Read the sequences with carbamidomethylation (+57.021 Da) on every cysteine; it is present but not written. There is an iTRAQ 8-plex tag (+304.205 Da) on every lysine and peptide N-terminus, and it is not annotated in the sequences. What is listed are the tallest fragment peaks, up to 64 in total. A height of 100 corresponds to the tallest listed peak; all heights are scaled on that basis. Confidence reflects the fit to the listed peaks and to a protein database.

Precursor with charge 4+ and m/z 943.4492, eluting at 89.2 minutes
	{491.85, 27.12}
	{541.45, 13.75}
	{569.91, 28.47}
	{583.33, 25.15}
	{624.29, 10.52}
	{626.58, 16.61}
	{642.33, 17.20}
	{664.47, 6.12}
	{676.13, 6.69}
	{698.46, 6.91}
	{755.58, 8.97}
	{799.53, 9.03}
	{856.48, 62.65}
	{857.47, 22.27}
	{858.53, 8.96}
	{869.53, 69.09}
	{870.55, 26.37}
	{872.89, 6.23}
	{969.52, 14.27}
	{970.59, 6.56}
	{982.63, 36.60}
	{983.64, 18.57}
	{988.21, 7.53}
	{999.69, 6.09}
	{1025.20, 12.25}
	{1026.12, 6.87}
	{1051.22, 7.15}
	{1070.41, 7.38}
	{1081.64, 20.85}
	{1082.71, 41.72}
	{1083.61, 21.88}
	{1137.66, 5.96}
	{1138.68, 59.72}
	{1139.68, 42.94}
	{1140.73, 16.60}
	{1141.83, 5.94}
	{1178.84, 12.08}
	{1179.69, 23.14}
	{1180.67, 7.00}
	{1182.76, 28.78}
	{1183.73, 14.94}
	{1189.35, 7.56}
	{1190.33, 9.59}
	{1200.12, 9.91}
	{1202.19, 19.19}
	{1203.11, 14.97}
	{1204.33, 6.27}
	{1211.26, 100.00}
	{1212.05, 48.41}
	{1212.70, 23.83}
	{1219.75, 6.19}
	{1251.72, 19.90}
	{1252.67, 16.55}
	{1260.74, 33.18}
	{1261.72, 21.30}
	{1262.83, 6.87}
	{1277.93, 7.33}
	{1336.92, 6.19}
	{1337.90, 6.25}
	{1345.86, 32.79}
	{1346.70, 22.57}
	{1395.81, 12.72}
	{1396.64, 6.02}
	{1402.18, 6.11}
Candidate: SSYLNIVGLVGSIDNDFCGTDM(ox)TIGTDSALHR + a sodium ion in place of a proton (+21.982 Da) (site open) [very likely, 90%]
What each peak is:
ion	m/z
y22++	1211.26
b5	869.53
y8	856.48
b8	1138.68
b8 iso1	1139.68
y19++	1082.71
b6	982.63
y23++	1260.74
y25++	1345.86
y21++	1182.76
b8++	569.91
b6++	491.85
b5 iso1	870.55
y5	583.33
y8 iso1	857.47
b7	1081.64
b9	1251.72
y22-H2O++	1202.19
b6 iso1	983.64
b3	642.33
b9++	626.58
b9 iso1	1252.67
y9	969.52
b3-H2O	624.29
y7	799.53
b4	755.58
b21++	1277.93
y6	698.46
y9 iso1	970.59

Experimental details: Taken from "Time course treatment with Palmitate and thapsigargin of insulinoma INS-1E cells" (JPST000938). The material is from Rattus rattus. Recorded for this sample: material: INS-1E insulinoma cells; strain: INS-1E. For digestion, trypsin was used. How were the spectra acquired? On LTQ Orbitrap Velos, using CID. MS2 resolution: low (0.5 m/z tolerance).